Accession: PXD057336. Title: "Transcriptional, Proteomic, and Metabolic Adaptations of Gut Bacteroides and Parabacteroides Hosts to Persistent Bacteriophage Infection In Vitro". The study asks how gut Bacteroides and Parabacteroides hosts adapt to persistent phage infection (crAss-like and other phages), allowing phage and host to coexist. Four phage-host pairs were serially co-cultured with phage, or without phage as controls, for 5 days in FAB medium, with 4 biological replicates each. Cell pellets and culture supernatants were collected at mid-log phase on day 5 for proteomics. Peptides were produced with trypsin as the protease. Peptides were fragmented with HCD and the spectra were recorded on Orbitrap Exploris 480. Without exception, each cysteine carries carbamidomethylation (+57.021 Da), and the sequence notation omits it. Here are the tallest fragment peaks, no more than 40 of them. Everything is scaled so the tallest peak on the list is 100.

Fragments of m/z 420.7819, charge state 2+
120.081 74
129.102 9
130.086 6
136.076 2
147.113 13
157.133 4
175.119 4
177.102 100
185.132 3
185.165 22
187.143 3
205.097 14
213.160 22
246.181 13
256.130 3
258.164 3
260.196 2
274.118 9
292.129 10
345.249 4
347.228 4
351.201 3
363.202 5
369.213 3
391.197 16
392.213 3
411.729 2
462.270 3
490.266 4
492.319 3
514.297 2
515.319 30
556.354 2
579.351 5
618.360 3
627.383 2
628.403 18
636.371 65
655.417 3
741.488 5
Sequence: VLIPASLK (confidence 99%)
Chemical formula: C40H73N9O10 | Backbone bonds with an ion: 6 of 7 | Neutral mass: 839.549 Da
Annotation: y1-H2O = 129.102, y1-NH3 = 130.086, y1 = 147.113, a2 = 185.165, b2 = 213.160, int. PAS = 256.130, y5^2 = 258.164, y2 = 260.196, y3 = 347.228, int. IPAS = 369.213, y5 = 515.319, y6 = 628.403, y7 = 741.488
Looks chimeric with: GFGSFVVK (2+), giving b2 = 205.097, y2 = 246.181, y3 = 345.249, y4 = 492.319, y5 = 579.351, y6 = 636.371